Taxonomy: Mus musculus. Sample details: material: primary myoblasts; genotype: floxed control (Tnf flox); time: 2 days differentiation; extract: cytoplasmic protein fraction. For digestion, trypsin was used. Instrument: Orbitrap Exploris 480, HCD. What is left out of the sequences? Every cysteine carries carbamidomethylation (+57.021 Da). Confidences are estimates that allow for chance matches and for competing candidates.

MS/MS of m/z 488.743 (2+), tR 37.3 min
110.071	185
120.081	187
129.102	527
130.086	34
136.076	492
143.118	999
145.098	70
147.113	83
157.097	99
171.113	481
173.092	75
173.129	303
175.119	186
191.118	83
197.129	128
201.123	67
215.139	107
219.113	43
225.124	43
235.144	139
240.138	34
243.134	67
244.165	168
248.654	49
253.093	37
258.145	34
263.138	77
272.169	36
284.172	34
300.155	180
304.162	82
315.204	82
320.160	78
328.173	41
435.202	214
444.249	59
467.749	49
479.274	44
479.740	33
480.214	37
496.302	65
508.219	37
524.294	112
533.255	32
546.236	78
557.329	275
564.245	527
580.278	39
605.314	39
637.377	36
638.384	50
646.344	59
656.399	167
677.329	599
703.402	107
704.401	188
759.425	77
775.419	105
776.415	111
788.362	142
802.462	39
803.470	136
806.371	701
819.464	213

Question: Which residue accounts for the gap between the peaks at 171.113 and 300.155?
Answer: Between the peaks lies a gap of 129.042, matching glutamate (E), for which the residue mass is 129.043.

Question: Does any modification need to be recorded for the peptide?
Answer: No, none to report.

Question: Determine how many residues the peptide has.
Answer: Residues: 8.

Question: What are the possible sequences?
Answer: GLEIEMER
Conf.: 99%

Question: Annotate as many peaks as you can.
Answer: [(175.119, "y1"), (304.162, "y2"), (435.202, "y3"), (564.245, "y4"), (677.329, "y5"), (806.371, "y6"), (171.113, "b2"), (300.155, "b3"), (546.236, "y4-H2O"), (788.362, "y6-H2O"), (143.118, "a2"), (479.740, "precursor-H2O²⁺"), (215.139, "internal LE-CO"), (225.124, "internal LE-H2O"), (243.134, "internal LE")]

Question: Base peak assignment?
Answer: At m/z 143.118 the ion is a2, which denotes the first 2 residues (GL), charge 1+, minus CO.

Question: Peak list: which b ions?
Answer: b2 and b3.